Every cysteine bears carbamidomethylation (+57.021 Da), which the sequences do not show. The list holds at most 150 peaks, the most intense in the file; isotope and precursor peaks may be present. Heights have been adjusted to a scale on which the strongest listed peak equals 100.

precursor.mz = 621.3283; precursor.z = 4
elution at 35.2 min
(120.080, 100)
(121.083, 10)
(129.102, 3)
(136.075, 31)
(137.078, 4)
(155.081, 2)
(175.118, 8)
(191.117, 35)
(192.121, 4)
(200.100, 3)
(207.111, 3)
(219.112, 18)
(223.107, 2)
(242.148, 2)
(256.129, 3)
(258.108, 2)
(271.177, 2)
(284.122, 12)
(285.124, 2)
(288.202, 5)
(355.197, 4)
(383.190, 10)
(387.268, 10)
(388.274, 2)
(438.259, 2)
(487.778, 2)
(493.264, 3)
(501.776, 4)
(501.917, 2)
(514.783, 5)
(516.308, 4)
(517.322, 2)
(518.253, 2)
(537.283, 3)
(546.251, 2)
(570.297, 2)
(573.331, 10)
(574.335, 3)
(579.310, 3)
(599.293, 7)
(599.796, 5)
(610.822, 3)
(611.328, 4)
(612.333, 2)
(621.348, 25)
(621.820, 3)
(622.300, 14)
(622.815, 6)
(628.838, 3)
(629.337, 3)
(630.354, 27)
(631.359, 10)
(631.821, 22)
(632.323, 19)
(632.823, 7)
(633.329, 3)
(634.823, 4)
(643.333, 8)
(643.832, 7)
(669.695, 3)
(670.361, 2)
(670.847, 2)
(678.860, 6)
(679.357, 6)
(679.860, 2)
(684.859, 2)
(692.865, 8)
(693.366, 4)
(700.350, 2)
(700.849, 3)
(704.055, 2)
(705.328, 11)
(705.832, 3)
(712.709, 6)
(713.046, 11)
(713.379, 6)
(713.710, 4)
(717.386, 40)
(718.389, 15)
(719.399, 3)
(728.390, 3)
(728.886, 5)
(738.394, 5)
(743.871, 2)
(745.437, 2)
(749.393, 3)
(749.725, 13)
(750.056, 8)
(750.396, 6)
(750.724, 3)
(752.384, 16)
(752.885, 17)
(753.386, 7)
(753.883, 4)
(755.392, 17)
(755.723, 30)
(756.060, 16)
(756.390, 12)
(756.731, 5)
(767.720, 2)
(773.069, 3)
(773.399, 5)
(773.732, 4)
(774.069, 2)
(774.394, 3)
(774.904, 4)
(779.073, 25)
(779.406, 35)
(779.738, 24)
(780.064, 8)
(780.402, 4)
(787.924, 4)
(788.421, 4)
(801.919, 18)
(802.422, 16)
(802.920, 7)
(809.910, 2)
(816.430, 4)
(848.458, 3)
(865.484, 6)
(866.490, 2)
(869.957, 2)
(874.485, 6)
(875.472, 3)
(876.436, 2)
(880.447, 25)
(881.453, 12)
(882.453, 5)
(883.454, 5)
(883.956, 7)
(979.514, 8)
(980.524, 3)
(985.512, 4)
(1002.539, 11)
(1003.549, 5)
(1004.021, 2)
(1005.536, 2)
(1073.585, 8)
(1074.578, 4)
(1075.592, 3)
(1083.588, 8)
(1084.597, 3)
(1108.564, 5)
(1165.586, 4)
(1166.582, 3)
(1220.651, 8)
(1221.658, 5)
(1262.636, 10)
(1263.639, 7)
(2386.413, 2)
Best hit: FAQEVGRPVVHPGEVYSGGEVLR (confident, 99%)
Modified residues: none; Elemental formula: C111H172N32O33; Bond coverage: 17 of 22; From protein: Warthog protein 1 (wrt-1, Q94128); Species: Caenorhabditis elegans
Identified fragments: imm F (120.080), y7 (717.386), y22 3+ iso1 (779.406), a2 (191.117), imm Y (136.075), y21 3+ iso1 (755.723), y6 (630.354), y8 (880.447), y22 3+ (779.073), y22 3+ iso2 (779.738), y12 2+ (631.821), y12 2+ iso1 (632.323), b2 (219.112), b15 2+ (801.919), b14 2+ iso1 (752.885), y21 3+ (755.392), b14 2+ (752.384), y21 3+ iso2 (756.060), b15 2+ iso1 (802.422), y7 iso1 (718.389), y21 3+ iso3 (756.390), y8 iso1 (881.453), internal PGE (284.122), y20 3+ iso1 (713.046), y6 iso1 (631.359), y12 (1262.636), y5 (573.331), internal PGEV (383.190), y3 (387.268), imm F iso1 (121.083), b10 (1083.588), y9 (979.514), y1 (175.118), b11 (1220.651), y12 iso1 (1263.639), b15 2+ iso2 (802.920), b14 2+ iso2 (753.386), b16 2+ iso1 (883.956), y12 2+ iso2 (632.823), y20 3+ (712.709), y20 3+ iso2 (713.379), b13-NH3 2+ (679.357), b13-H2O 2+ (678.860), b16 2+ (883.454), y8 iso2 (882.453), b11 iso1 (1221.658), y10 (1108.564), y2 (288.202), y20 3+ iso3 (713.710), imm Y iso1 (137.078), b11 2+ iso1 (611.328), y4 (516.308), y11 (1165.586), a2 iso1 (192.121), b14 2+ iso3 (753.883), y11 iso1 (1166.582), y19 3+ (669.695), b10 iso1 (1084.597), y9 iso1 (980.524), y5 iso1 (574.335), y7 iso2 (719.399), y13 2+ iso1 (700.849), b11 2+ (610.822), y12 2+ iso3 (633.329), y2-NH3 (271.177), b14-NH3 2+ (743.871), internal PG (155.081), y3 iso1 (388.274), b13-NH3 2+ iso1 (679.860), y13 2+ (700.350), internal QE (258.108), internal PGE iso1 (285.124), internal PGEVY (546.251)

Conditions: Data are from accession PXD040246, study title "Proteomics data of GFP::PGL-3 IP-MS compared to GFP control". Derived from Caenorhabditis elegans. The digest was prepared with trypsin. Fragmentation by HCD; spectra measured on Orbitrap Exploris 480.